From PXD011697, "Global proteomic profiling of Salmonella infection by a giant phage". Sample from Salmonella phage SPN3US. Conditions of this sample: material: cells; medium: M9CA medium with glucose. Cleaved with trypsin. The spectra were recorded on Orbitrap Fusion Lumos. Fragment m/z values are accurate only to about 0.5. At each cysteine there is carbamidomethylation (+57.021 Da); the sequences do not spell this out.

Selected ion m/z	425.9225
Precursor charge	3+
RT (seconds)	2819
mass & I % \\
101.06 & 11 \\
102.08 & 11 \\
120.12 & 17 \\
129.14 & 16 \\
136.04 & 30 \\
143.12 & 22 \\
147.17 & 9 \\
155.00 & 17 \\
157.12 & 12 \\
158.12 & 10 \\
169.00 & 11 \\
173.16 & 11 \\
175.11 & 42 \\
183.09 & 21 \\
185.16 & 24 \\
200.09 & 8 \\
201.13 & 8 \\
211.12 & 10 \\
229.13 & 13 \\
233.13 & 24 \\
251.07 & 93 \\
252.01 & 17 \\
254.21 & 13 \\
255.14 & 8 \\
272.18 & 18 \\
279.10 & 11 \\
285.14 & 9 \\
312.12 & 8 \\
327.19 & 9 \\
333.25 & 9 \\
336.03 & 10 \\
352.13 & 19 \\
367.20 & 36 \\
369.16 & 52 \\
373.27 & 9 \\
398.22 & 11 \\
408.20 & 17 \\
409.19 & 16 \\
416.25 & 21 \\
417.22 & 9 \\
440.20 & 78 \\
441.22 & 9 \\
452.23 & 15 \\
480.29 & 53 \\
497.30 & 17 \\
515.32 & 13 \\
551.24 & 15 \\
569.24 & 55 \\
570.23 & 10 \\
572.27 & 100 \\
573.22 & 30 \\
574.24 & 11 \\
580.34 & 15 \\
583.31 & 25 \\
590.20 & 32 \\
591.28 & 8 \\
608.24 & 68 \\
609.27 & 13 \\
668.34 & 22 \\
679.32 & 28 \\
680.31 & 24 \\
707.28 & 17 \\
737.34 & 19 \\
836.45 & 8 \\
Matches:
  RPLLQVEAPPR (confidence 99%)
Modified residues: none; Precursor mass error: -0.2 ppm; Matched intensity: 38%; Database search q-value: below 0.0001; Stretches of unproven order: R1-L3
Explained peaks: y(4) at 440.20, b(5) at 608.24, y(5) at 569.24, b(4) at 480.29, y(3) at 369.16, y(1) at 175.11, b(3) at 367.20, y(6) at 668.34, y(3)-NH3 at 352.13, y(2) at 272.18, a(1) at 129.14, b(5) 13C at 609.27, b(2) or y(2)-H2O at 254.21, y(1)-H2O at 157.12, y(5) 13C at 570.23, y(4) 13C at 441.22, y(5)++ at 285.14, b(7) at 836.45